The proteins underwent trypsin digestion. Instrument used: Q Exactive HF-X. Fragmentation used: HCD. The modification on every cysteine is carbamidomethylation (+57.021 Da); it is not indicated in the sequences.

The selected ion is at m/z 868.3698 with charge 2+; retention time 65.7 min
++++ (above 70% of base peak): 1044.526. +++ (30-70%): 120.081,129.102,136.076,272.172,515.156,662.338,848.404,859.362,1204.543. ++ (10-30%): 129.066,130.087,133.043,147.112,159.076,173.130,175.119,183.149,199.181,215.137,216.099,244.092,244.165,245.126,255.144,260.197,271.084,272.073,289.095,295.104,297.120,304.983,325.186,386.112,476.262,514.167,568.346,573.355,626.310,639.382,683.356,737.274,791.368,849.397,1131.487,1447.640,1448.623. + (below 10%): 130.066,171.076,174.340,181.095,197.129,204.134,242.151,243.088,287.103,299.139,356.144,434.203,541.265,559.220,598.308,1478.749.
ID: QCNECPVGEWGFPR
Confidence in the match: near certain, 99%
Other possibilities: none in contention
PTMs: only the fixed ones | Chemical formula: C74H106N22O23S2 | Calculated monoisotopic mass: 1734.7243 Da | Precursor error: +0.5 ppm | Explained intensity: 52% | Cleavages seen: 8 of 13 | Neutral mass: 1734.725 Da | Stretches of unproven order: Q1-C2, N3-E4, P6-V7, G8-E9, G11-F12
Labelled peaks: 175.119 = y1; 272.172 = y2; 476.262 = y4; 662.338 = y5; 848.404 = y7; 1044.526 = y9; 1204.543 = y10; 1447.640 = y12; 289.095 = b2; 255.144 = y2-NH3; 271.084 = b2-H2O; 272.073 = b2-NH3; 386.112 = b3-NH3; 514.167 = b4-H2O; 515.156 = b4-NH3; 859.362 = prec-H2O++; 197.129 = int. PV; 216.099 = int. NE-CO; 244.092 = int. NE; 245.126 = int. FP; 120.081 = immonium F; 133.043 = immonium C(cam)